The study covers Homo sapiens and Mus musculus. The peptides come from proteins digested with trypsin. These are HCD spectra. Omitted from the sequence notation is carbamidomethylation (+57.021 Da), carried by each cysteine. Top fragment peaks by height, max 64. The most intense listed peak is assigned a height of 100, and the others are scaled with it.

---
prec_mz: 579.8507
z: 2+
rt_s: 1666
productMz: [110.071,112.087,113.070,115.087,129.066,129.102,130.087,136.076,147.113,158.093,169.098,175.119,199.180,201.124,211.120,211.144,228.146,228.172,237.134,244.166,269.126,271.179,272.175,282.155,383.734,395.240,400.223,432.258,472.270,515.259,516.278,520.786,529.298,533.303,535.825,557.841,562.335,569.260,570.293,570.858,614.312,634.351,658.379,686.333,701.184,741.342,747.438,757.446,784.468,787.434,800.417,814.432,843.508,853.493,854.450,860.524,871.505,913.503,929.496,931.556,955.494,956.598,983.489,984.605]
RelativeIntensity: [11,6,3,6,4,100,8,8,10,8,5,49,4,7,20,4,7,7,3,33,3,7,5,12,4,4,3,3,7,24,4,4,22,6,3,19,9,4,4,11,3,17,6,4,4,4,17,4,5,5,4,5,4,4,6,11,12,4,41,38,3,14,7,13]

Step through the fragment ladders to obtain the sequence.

Precursor at m/z 579.8507 and 2+, hence neutral mass 1157.687 Da.

y ladder as read from the C-terminus, with water plus a proton (19.018) as the base:
y1 175.119: +156.101 = R
y? 432.258: +257.139 = a gap that fits E + K, or R + T (order open)
y? 533.303: +101.045 = T
y? 634.351: +101.048 = T
y? 747.438: +113.087 = L/I
y? 860.524: +113.086 = L/I
y? 931.556: +71.032 = A
MH+ minus the last y ion: 227.14 = a gap that fits A + R, or L/I + N, or Q + V (order open)

b ladder, starting at 1.007 for a proton, read from the N-terminus:
b2 228.146: +227.139 = a gap that fits A + R, or L/I + N, or Q + V (order open)
b? 784.468: +556.322 = residues left unassigned
b? 871.505: +87.037 = S
Between the last b ion and the whole peptide (MH+ - H2O): 269.18 = a gap that fits L/I + R (order open)

The complement of y 432.258 lies 57.02 from b 784.468: G
The complement of y 175.119 lies 113.08 from b 871.505: L/I

Partial sequence: <227.139>ALLTTGSLR. I and L are not distinguished.

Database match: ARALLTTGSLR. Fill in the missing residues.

AR weighs 227.138, for the gap of 227.139.
The peptide's calculated mass is 1157.688 Da.

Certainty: 0.99
Peak identities: y1 175.12; y4 432.26; y5 533.30; y6 634.35; y7 747.44; y8 860.52; y9 931.56; b2 228.15; b8 784.47; b9 871.51; y1-NH3 158.09; y2-NH3 271.18; y5-NH3 516.28; y8-NH3 843.51; y10-NH3++ 535.83; b2-NH3 211.12; b3-NH3 282.16; b4-NH3 395.24; b8-H2O++ 383.73; b9-H2O 853.49; immonium R-NH3 112.09